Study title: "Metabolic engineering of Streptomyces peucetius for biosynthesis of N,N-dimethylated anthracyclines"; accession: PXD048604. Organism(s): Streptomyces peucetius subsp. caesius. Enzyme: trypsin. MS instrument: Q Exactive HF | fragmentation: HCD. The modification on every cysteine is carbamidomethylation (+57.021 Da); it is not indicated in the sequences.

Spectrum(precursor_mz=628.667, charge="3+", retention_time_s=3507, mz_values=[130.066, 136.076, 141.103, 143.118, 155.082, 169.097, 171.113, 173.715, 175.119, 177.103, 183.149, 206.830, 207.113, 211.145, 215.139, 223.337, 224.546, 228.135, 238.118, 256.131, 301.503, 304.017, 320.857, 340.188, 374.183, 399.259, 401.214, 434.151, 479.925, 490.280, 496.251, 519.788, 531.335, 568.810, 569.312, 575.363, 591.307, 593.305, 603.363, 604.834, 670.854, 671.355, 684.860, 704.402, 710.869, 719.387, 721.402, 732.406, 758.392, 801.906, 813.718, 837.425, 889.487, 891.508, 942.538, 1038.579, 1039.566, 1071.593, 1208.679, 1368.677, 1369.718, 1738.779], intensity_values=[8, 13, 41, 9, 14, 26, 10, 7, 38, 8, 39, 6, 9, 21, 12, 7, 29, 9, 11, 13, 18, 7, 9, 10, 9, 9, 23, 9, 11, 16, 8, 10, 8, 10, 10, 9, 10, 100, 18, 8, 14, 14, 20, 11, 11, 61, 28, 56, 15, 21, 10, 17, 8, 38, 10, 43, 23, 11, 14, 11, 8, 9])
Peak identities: 175.119 y1 +R; 496.251 y4 +TYG; 593.305 y5 +P; 721.402 y6 +K; 891.508 y8 +GL; 1038.579 y9 +F; 519.788 y9 2+; 1208.679 y11 +GI; 684.860 y12 2+ +C; 758.392 y13 2+ +F; 801.906 y14 2+ +S; 837.425 y15 2+ +A; 211.145 b2 +IP; 183.149 a2; 238.118 internal PAS-H2O; 256.131 internal PAS; 136.076 immonium Y
Assignment: IPASFCGIFGLKPTYGR [99%]
Modified residues: only the fixed ones
Molecular formula: C88H134N22O22S
Matched intensity: 41%
Bonds covered: 11 of 16
Residues the ladder does not order: I1-P2, G7-I8, G10-L11, T14-G16
Probably mixed in: SRFVIEPLEPGFGYTLGNSLRR (4+, m/z 627.84): 490.280 b4; 531.335 y4; 603.363 b5; 732.406 b6; 942.538 b8